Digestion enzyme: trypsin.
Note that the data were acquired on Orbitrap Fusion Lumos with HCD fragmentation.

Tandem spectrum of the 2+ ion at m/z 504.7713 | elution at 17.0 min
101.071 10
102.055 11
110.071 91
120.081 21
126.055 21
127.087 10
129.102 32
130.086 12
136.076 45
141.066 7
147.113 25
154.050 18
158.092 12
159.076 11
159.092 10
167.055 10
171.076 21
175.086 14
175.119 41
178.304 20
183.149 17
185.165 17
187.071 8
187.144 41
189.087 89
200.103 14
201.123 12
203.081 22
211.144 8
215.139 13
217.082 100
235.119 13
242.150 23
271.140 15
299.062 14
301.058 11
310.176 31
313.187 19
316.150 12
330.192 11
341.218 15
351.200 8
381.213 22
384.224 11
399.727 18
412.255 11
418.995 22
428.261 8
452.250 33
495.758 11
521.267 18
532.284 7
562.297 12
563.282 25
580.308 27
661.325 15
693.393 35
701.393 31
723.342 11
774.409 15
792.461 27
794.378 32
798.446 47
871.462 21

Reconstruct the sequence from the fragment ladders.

With m/z 504.7713 and charge 2+, the precursor has a neutral mass of 1007.528 Da.

y series, read from the C-terminus, beginning at water plus a proton (19.018):
y1 147.113: +128.095 = K
y2 310.176: +163.063 = Y
y3 381.213: +71.037 = A
y4 452.250: +71.037 = A
y5 580.308: +128.058 = Q
y6 693.393: +113.085 = L/I
y7 792.461: +99.068 = V
From the last y ion to the intact peptide (MH+): 216.07 = a gap (could be C + L/I, or D + T, or E + S, in either order)

b-ion series, N-terminus onward, starting at 1.007 (a proton):
b2 217.082: +216.075 = a gap (could be C + L/I, or D + T, or E + S, in either order)
b3 316.150: +99.068 = V

The steps fix [gap 216.075]VLQAAYK, where a mass stands for residues that they leave open. Each L may be isoleucine.

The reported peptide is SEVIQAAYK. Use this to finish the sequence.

216.075 = SE (calculated 216.075)
Calculated mass 1007.529 Da; observed 1007.528 Da.

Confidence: near certain
Matched peaks:
- b2, 217.082
- a2, 189.087
- imm. Y, 136.076
- y6, 693.393
- y4, 452.250
- y1-H2O, 129.102
- y2, 310.176
- y5, 580.308
- y7, 792.461
- y1, 147.113
- y5-NH3, 563.282
- y3, 381.213
- internal IQA, 313.187
- internal VIQ, 341.218
- internal QAA, 271.140
- y1-NH3, 130.086
- b3, 316.150
- imm. E, 102.055
- internal VIQA, 412.255
- internal IQAA, 384.224
- imm. Q, 101.071